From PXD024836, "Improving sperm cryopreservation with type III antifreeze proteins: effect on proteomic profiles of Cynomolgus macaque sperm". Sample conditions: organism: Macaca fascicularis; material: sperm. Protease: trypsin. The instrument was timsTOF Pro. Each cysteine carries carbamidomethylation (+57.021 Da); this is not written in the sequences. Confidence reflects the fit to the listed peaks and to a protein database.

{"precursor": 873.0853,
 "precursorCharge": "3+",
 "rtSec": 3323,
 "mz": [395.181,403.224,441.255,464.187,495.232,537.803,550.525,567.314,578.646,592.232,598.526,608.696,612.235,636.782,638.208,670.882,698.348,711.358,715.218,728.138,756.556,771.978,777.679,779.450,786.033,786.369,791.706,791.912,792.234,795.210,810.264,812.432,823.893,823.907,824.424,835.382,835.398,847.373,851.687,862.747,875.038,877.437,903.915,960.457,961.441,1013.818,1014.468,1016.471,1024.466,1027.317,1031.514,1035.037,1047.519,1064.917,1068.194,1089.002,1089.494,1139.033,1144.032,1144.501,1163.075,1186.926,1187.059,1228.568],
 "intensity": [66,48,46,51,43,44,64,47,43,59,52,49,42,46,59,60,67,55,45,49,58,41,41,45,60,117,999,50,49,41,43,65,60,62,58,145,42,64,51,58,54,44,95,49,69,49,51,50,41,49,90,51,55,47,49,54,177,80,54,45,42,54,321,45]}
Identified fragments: 403.224 = y3, 441.255 = b4, 698.348 = b6, 791.706 = y19³⁺, 847.373 = y13²⁺, 903.915 = y14²⁺, 960.457 = y15²⁺, 1024.466 = y16²⁺, 1089.002 = y17²⁺, 1187.059 = y19²⁺
Best match: LMPVEQLLMYQQHTSHYDLDR (0.90)
Modifications: none | Monoisotopic mass: 2616.2465 Da | Intensity explained: 36% | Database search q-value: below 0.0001 | Neutral mass: 2616.234 Da | Order not shown by the fragments: L1-M2, P3-V4, M9-D18, L19-R21